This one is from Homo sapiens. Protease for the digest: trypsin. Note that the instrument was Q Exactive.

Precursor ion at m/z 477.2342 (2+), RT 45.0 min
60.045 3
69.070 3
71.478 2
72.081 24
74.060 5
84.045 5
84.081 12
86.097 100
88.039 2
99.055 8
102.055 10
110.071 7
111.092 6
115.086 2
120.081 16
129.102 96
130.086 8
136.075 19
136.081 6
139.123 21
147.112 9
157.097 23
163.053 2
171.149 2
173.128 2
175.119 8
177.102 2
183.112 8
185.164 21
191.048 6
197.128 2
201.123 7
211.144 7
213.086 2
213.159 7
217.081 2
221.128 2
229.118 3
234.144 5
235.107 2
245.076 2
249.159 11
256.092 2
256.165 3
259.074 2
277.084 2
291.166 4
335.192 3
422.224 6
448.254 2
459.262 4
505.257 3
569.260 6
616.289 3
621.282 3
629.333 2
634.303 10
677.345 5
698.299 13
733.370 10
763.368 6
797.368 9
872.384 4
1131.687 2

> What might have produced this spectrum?
1. [Carbamyl]-IVEM[Oxidation]STSK - probable

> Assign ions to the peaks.
L/I immonium 86.097
a1 129.102
V immonium 72.081
b1 157.097
y6 698.299
K-NH3 immonium 84.081
E immonium 102.055
y7-CH4SO 733.370
y6-CH4SO 634.303
y7 797.368
y1 147.112
y1-NH3 130.086
int(VE-CO) 201.123
y4 422.224
y5 569.260
y2 234.144
T immonium 74.060
E-H2O immonium 84.045
S immonium 60.045
b2 256.165
int(VE) 229.118
y5-CH4SO 505.257
y3 335.192
int(EM[Oxidation]-H2O) 259.074
int(EM[Oxidation]) 277.084